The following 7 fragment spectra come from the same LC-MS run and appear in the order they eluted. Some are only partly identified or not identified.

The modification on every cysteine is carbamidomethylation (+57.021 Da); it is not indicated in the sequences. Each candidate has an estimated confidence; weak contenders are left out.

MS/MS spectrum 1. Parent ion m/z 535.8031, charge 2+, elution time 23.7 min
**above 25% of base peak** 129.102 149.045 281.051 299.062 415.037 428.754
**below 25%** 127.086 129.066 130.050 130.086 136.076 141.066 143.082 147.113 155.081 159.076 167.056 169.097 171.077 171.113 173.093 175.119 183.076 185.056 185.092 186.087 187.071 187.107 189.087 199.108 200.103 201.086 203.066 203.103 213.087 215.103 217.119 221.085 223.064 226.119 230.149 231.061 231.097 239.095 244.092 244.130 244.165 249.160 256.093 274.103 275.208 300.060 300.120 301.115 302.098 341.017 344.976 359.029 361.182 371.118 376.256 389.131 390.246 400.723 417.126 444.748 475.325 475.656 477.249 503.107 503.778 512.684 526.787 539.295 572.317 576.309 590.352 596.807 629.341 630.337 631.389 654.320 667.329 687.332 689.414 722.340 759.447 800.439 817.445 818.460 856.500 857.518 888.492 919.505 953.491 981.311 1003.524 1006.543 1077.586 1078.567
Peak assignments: y1 +R at 175.119 | y3 +SK at 390.246 | y5 +QI at 631.389 | y7 +GA at 759.447 | y8 +P at 856.500 | y8++ at 428.754 | b2 +[Acetyl]-AT at 215.103 | a2 at 187.107
Candidate sequences:
#1 [Acetyl]-ATPGAQISKR: tentative

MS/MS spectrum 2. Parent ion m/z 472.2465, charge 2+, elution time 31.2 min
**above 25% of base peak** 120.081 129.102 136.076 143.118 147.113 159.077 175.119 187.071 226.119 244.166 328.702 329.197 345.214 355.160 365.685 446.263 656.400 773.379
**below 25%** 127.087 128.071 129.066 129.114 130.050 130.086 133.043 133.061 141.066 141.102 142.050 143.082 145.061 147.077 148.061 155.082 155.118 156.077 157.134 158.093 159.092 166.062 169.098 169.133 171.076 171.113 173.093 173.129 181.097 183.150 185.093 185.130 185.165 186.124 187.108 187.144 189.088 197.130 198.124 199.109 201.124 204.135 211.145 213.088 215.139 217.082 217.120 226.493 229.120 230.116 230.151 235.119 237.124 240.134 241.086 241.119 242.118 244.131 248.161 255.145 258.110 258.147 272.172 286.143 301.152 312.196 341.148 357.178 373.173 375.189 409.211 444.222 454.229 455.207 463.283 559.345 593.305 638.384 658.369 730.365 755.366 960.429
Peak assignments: y1 +R at 175.119 | y2 +P at 272.172 | y3 +G at 329.197 | y4 +D at 444.222 | y7 +DTI at 773.379 | b2 +GI at 171.113 | b3 +D at 286.143 | y1-NH3 at 158.093 | y2-NH3 at 255.145 | y7-H2O at 755.366 | a2 at 143.118 | a3 at 258.147 | immonium R at 129.114
Candidate sequences:
#1 GIDTIDGPR: fairly confident

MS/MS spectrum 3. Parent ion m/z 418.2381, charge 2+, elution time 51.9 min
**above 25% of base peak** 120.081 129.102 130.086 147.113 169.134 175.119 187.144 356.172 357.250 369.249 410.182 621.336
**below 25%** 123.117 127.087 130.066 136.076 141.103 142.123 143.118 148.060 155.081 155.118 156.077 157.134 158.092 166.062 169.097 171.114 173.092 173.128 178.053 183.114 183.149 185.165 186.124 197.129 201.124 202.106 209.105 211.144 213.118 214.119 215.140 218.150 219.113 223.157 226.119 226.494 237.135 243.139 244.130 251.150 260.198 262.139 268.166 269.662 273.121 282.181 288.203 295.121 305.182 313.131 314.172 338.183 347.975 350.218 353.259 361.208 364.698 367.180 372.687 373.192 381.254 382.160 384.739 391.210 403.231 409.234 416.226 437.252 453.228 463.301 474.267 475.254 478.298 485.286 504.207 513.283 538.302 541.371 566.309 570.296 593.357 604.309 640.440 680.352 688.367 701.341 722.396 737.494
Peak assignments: y1 +R at 175.119 | y3 +ID at 403.231 | y4 +A at 474.267 | y5 +F at 621.336 | b2 +TI at 215.140 | y1-NH3 at 158.092 | y2-NH3 at 273.121 | y5-NH3 at 604.309 | b2-H2O at 197.129 | a2 at 187.144 | parent-H2O++ at 409.234 | immonium F at 120.081
Candidate sequences:
#1 TIFAIDR: doubtful

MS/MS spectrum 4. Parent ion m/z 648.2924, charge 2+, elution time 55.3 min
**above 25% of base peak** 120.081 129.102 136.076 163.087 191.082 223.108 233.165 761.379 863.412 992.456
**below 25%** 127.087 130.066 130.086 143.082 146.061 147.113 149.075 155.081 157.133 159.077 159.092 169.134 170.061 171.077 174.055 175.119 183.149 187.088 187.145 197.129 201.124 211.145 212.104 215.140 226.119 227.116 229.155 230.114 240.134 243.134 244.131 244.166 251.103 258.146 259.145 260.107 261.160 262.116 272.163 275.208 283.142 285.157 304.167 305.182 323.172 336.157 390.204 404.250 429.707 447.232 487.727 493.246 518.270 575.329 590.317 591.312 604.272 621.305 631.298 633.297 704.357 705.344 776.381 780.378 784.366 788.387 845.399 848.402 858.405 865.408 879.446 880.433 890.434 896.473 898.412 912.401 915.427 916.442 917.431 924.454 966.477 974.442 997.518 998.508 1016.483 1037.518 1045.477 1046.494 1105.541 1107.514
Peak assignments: y1 +K at 147.113 | y3 +SA at 305.182 | y5 +GM at 493.246 | y6 +Q at 621.305 | y7 +Y at 784.366 | y8 +N at 898.412 | y9 +F at 1045.477 | b2 +SY at 251.103 | y1-H2O at 129.102 | y1-NH3 at 130.086 | y2-NH3 at 201.124 | y6-NH3 at 604.272 | a2 at 223.108 | immonium F at 120.081 | immonium Y at 136.076
Candidate sequences:
#1 SYFNYQGMSAK: fairly confident

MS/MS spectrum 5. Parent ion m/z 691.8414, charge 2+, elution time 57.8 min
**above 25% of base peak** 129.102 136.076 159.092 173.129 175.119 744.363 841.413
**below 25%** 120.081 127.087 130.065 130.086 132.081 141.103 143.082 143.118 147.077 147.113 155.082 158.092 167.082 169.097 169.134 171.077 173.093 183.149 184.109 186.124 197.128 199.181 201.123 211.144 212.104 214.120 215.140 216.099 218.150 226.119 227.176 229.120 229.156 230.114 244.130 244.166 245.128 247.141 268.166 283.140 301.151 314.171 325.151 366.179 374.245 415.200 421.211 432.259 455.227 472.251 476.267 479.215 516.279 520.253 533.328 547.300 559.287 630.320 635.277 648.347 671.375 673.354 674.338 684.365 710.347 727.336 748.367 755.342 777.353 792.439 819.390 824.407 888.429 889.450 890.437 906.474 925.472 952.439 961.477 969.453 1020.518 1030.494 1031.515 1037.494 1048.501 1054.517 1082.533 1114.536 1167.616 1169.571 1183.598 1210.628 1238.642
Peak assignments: y1 +R at 175.119 | y4 +AVS at 432.259 | y6 +YD at 710.347 | y8 +QM at 969.453 | y9 +L at 1082.533 | y10 +S at 1169.571 | b2 +VN at 214.120 | b3 +S at 301.151 | y1-NH3 at 158.092 | y2-NH3 at 245.128 | b3-H2O at 283.140 | a2 at 186.124 | immonium Y at 136.076
Candidate sequences:
#1 VNSLQMYDAVSR: fairly confident

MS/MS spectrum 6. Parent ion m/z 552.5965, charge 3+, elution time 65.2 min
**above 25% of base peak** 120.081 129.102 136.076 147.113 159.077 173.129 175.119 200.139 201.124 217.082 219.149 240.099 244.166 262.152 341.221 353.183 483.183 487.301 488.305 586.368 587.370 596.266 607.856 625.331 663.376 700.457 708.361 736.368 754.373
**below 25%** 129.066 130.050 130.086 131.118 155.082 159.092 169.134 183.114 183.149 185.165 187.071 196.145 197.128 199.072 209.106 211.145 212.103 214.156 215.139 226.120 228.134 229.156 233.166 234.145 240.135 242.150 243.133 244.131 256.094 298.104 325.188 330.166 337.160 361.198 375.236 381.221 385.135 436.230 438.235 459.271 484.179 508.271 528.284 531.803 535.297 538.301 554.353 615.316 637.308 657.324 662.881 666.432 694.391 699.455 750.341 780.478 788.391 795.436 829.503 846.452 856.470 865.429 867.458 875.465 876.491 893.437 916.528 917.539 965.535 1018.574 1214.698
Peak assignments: y1 +K at 147.113 | y2 +S at 234.145 | y4 +FF at 528.284 | y5 +E at 657.324 | b2 +AH at 209.106 | b3 +Q at 337.160 | b4 +V at 436.230 | b5 +V at 535.297 | y1-H2O at 129.102 | y1-NH3 at 130.086 | immonium F at 120.081 | immonium Y at 136.076
Candidate sequences:
#1 AHQVVEDGYEFFSK: fairly confident

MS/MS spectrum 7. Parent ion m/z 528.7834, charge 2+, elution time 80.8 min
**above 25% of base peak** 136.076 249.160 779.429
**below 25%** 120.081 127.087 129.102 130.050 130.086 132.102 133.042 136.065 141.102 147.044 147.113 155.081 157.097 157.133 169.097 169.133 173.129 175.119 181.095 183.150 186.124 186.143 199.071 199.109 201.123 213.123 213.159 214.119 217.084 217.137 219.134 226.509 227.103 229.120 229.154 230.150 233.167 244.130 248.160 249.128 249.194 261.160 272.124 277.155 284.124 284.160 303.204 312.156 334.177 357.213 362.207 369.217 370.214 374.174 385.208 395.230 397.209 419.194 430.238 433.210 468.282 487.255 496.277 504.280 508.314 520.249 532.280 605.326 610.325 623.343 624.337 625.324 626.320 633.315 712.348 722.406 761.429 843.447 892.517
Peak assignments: no assignments
Candidate sequences: no peptide assigned

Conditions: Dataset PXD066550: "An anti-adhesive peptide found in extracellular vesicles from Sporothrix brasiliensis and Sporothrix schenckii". Species sampled: Sporothrix sp. EVs lyophilized, bead-lysed in 8 M urea, reduced (DTT), alkylated (iodoacetamide), trypsin-digested, stage-tip desalted; nanoLC C18 90-min gradient on Orbitrap Exploris 480, DDA with HCD. Protease used: trypsin. Spectra from Orbitrap Exploris 480, fragmentation method HCD.